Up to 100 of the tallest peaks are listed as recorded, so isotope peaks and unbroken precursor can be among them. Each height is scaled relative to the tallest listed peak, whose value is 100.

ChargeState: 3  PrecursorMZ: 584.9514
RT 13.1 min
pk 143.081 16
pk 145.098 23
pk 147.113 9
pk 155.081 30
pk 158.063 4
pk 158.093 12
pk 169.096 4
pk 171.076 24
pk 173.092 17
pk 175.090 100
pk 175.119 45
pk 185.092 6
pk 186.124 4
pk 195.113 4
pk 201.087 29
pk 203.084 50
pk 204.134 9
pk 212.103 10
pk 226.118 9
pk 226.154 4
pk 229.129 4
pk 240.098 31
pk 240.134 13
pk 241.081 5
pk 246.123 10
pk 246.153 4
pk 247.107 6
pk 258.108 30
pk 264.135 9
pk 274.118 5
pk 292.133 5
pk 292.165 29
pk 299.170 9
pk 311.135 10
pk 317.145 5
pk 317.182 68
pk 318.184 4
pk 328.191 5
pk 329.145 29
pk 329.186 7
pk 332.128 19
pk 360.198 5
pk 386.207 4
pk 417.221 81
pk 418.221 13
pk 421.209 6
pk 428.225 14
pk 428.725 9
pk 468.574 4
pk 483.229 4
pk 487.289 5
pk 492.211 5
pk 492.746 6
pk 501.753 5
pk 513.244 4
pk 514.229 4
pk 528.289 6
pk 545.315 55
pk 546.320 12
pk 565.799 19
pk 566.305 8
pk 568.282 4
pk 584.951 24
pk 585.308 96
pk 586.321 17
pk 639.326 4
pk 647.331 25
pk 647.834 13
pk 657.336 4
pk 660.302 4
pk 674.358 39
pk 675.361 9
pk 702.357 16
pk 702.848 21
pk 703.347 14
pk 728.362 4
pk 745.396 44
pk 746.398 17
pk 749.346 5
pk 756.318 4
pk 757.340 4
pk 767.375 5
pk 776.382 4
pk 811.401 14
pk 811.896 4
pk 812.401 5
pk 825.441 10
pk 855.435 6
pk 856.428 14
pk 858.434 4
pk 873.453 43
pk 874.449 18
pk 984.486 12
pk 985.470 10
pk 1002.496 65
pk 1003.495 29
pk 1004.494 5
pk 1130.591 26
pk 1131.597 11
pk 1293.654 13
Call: MAEQYKEQAEKGNAR
How sure: 0.99
Modified residues: none; Chemical formula: C72H117N23O26S; Theoretical neutral mass: 1751.8261 Da; Precursor mass error: +3.6 ppm; Bond coverage: 14 of 14; Protein's organism: Homo sapiens
Identified fragments: 175.090 is a2+; 417.221 is y4+; 1002.496 is y9+; 545.315 is y5+; 203.084 is b2+; 175.119 is y1+; 745.396 is y7+; 873.453 is y8+; 674.358 is y6+; 240.098 is int(EQ-H2O); 258.108 is int(EQ); 329.145 is int(AEQ); 292.165 is int(YK); 201.087 is int(AE); 1003.495 is y9+ isotope; 1130.591 is y10+; 647.331 is y11++; 584.951 is parent+++; 702.848 is y12-NH3++; 332.128 is b3+; 565.799 is y10++; 874.449 is y8+ isotope; 746.398 is y7+ isotope; 173.092 is int(AE-CO); 702.357 is y12-H2O++; 811.401 is y14++; 703.347 is y12-NH3++ isotope; 856.428 is y8-NH3+; 428.225 is y8-H2O++; 1293.654 is y11+; 647.834 is y11++ isotope; 418.221 is y4+ isotope; 984.486 is y9-H2O+; 158.093 is y1-NH3+; 546.320 is y5+ isotope; 1131.597 is y10+ isotope; 311.135 is int(AEQ-H2O); 985.470 is y9-NH3+; 675.361 is y6+ isotope; 428.725 is y8-H2O++ isotope; 566.305 is y10++ isotope; 492.746 is y9-H2O++; 855.435 is y8-H2O+; 421.209 is int(YKE); 528.289 is y5-NH3+; 1004.494 is y9+ 2nd isotope; 492.211 is int(AEQY); 767.375 is y13-NH3++; 360.198 is y3+; 501.753 is y9++; 812.401 is y14++ 2nd isotope; 657.336 is y6-NH3+; 186.124 is int(KG); 728.362 is y7-NH3+; 660.302 is b11-NH3++; 811.896 is y14++ isotope; 229.129 is y2-NH3+; 246.153 is y2+

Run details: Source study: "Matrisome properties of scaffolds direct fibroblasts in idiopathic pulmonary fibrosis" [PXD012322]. Species of origin: Homo sapiens. Sample details: clinical group: healthy. Digest: trypsin. Setup: Q Exactive, HCD.